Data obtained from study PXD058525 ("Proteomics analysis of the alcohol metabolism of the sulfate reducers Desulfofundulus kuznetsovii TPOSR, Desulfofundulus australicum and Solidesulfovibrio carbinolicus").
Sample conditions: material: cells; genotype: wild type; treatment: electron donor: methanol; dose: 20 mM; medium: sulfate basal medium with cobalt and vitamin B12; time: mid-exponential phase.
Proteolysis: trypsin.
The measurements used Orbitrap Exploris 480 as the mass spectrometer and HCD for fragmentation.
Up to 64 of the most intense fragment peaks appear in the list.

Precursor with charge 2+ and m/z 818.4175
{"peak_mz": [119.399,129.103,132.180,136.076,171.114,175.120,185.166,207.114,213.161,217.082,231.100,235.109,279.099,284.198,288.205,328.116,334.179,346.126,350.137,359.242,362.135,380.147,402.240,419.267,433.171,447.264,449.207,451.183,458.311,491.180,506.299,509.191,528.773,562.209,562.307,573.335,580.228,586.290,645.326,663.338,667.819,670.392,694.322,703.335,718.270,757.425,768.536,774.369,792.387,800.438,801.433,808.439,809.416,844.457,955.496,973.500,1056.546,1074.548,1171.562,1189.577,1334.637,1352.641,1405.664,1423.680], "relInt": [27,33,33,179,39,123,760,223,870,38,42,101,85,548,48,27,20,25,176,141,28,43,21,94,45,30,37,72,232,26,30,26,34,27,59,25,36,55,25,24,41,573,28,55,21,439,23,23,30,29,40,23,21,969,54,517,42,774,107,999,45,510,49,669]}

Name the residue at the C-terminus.
Residue: arginine (R).

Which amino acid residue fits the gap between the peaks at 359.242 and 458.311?
Subtraction gives 99.069, which matches the residue mass of valine (V) (99.068).

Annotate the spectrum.
136.076,imm(Y)
171.114,internal VA
175.120,y_1
185.166,a_2
207.114,internal AY-CO
213.161,b_2
217.082,internal DT
231.100,internal TE
235.109,internal AY
279.099,internal YD
284.198,b_3
288.205,y_2
328.116,internal DTE-H2O
334.179,internal VAY
346.126,internal DTE
350.137,internal AYD
359.242,y_3
362.135,internal YDT-H2O
380.147,internal YDT
419.267,a_4
447.264,b_4
449.207,internal VAYD
451.183,internal AYDT
458.311,y_4
509.191,internal YDTE
528.773,y_10-H2O++
573.335,y_5
586.290,y_11-H2O++
645.326,b_6-H2O
663.338,b_6
667.819,y_12-H2O++
670.392,y_6
703.335,y_13-H2O++
757.425,y_7
774.369,b_7-H2O
792.387,b_7
809.416,precursor-H2O++
844.457,y_8
955.496,y_9-H2O
973.500,y_9
1056.546,y_10-H2O
1074.548,y_10
1171.562,y_11-H2O
1189.577,y_11
1334.637,y_12-H2O
1352.641,y_12
1405.664,y_13-H2O
1423.680,y_13

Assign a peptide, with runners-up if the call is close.
  LVAYDTESSPDVALR (high, 99%)

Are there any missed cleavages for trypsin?
Zero.